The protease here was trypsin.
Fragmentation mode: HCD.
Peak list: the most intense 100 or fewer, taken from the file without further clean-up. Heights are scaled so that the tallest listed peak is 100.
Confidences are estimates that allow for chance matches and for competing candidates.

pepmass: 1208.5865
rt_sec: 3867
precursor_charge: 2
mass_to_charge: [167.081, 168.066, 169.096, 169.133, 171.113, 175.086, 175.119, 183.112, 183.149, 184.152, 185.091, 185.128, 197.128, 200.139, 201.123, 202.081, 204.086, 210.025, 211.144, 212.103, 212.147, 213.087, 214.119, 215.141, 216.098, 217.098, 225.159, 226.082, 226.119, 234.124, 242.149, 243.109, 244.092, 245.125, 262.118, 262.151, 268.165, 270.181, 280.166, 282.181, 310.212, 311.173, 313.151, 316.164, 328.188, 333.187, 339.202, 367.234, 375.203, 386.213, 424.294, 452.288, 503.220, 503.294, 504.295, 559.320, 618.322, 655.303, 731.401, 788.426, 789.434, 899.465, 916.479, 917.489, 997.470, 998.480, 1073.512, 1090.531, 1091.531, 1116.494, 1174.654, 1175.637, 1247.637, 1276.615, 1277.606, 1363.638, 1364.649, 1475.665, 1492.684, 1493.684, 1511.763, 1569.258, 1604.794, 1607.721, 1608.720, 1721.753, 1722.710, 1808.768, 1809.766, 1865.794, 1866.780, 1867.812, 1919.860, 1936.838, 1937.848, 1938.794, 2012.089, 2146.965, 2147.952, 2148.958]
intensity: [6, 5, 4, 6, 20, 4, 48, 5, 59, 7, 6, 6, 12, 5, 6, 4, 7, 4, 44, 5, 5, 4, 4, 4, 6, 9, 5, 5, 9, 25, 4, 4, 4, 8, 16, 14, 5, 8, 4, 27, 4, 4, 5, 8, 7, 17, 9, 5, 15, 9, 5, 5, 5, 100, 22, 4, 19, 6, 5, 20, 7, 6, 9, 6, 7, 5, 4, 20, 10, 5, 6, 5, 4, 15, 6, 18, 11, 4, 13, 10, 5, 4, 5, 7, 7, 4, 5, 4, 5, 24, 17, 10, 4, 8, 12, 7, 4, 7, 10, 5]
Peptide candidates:
* GLVPLAGSNDESWC[+71.0371]QGLDGLASR [probable, 90%]
Monoisotopic mass: 2415.1489 Da | Precursor mass error: +4.0 ppm | Intensity explained: 69% | Bond coverage: 20 of 22 | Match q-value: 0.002
Fragment matches:
169.13 → VP-CO internal
171.11 → b2
175.12 → y1
183.15 → PL-CO internal
184.15 → PL-CO internal 13C
185.13 → LA internal
197.13 → VP internal
202.08 → SN internal
211.14 → PL internal
212.15 → PL internal 13C
216.10 → AGS internal
242.15 → LAG internal
245.13 → y2-NH3
262.15 → y2
270.18 → b3
282.18 → PLA internal
310.21 → LVP internal
316.16 → y3-NH3
333.19 → y3
339.20 → PLAG internal
367.23 → b4
503.29 → y5
504.30 → y5 13C
618.32 → y6
731.40 → y7
788.43 → y8
789.43 → y8 13C
899.47 → y9-NH3
916.48 → y9
917.49 → y9 13C
1073.51 → y10-NH3
1090.53 → y10
1091.53 → y10 13C
1276.62 → y11
1363.64 → y12
1364.65 → y12 13C
1475.67 → y13-NH3
1492.68 → y13
1493.68 → y13 13C
1607.72 → y14
1608.72 → y14 13C
1721.75 → y15
1808.77 → y16
1809.77 → y16 13C
1865.79 → y17
1936.84 → y18
1937.85 → y18 13C
2146.97 → y20
2147.95 → y20 13C
2148.96 → y20 13C2